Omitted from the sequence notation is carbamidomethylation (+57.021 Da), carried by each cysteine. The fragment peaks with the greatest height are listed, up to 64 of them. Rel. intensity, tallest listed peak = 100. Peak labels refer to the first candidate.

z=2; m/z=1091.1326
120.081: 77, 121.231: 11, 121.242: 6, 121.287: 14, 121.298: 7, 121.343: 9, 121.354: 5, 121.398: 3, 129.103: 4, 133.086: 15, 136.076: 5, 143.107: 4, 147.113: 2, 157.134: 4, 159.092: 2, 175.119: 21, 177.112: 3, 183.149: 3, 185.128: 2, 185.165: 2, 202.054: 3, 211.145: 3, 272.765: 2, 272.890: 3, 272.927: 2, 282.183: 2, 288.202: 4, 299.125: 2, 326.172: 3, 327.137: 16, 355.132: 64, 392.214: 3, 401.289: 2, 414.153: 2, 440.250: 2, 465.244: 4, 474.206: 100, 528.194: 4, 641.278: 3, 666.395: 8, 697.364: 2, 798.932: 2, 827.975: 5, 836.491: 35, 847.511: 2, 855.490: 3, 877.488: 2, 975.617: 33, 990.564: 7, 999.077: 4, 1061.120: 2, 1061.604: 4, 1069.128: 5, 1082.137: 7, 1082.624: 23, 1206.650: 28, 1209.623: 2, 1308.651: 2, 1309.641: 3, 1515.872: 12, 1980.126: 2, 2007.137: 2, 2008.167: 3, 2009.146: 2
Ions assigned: 120.081 F immonium | 157.134 a2 | 159.092 W immonium | 175.119 y1 | 183.149 int(LP-28) | 185.128 b2 | 211.145 int(LP) | 282.183 b3 | 288.202 y2 | 326.172 int(PID) | 401.289 y3 | 666.395 b6 | 827.975 y13-17(2+) | 836.491 y13(2+) | 847.511 y6 | 877.488 b8 | 975.617 y7 | 990.564 y16-17(2+) | 999.077 y16(2+) | 1082.137 precursor-18(2+) | 1082.624 precursor-17(2+) | 1206.650 b11 | 1515.872 y12 | 1980.126 y16-17 | 2007.137 b17
Candidates, best first:
* ALPIDRPNTLDKWFLILR: 99%
Modified residues: none
Monoisotopic mass: 2180.2470 Da
Precursor error: +1.7 ppm
Intensity explained: 47%
Cleavages seen: 10 of 17
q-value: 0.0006
Stretches of unproven order: A1-L2, I4-D5, P7-N8, T9-D11, W13-L15

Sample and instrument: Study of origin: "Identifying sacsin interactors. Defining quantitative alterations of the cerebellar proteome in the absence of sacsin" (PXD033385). Organisms in this study: Homo sapiens and Mus musculus. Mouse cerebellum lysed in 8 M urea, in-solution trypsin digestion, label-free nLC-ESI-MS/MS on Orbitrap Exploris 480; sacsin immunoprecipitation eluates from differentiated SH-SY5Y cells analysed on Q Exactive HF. Conditions of this sample: strain: SH-SY5Y; material: SH-SY5Y cells differentiated into neurons; genotype: SACS knockout; treatment: anti-sacsin immunoprecipitation; extract: sacsin immunoprecipitation eluate; method: Q Exactive HF. Digested with trypsin. Fragment ions were generated by HCD.